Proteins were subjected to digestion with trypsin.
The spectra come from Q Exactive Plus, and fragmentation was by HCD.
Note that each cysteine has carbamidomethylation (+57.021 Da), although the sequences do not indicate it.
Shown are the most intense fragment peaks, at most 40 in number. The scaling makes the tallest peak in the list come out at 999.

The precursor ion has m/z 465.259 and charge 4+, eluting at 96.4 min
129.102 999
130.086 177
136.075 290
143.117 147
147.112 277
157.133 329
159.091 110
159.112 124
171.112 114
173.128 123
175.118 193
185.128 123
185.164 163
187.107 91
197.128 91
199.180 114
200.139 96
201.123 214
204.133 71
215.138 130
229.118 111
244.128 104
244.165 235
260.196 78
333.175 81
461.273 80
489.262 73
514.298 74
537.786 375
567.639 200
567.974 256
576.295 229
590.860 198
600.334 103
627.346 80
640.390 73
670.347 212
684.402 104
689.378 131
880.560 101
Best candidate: VSDKIGVIEN(deam)LLDKADK
Est. probability: 80%
Neutral mass: 1857.007 Da
Annotation:
mz,ion
147.112,y(1)
333.175,y(3)
461.273,y(4)
576.295,y(5)
689.378,y(6)
187.107,b(2)
600.334,b(6)
129.102,y(1)-H2O
130.086,y(1)-NH3
244.128,y(2)-H2O
159.112,a(2)